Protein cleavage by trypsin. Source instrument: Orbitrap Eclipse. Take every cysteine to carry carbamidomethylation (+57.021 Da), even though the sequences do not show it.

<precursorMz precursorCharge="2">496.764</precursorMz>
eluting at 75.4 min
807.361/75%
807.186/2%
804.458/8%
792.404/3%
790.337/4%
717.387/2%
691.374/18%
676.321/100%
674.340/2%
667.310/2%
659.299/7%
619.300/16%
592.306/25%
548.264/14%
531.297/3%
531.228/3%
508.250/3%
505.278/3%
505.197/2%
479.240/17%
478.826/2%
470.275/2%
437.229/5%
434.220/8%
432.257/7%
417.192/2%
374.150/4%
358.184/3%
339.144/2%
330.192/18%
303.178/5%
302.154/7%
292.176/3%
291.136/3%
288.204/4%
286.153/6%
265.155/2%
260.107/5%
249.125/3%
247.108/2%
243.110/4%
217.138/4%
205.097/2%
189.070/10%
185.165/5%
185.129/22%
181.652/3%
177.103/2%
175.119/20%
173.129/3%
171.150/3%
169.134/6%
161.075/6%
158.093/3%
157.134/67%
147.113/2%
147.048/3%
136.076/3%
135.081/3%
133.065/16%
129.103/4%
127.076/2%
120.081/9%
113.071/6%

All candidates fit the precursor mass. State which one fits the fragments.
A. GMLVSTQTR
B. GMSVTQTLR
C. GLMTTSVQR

A. How many b and y ions match? 7 for A, 4 for B and 4 for C.

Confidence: highly likely
Not ruled out: GMLVSTTQR, less likely
Peak annotations (first sequence): 158.093 = y1-NH3, 161.075 = a2, 175.119 = y1, 189.070 = b2, 302.154 = b3, 505.278 = y4, 592.306 = y5, 691.374 = y6, 804.458 = y7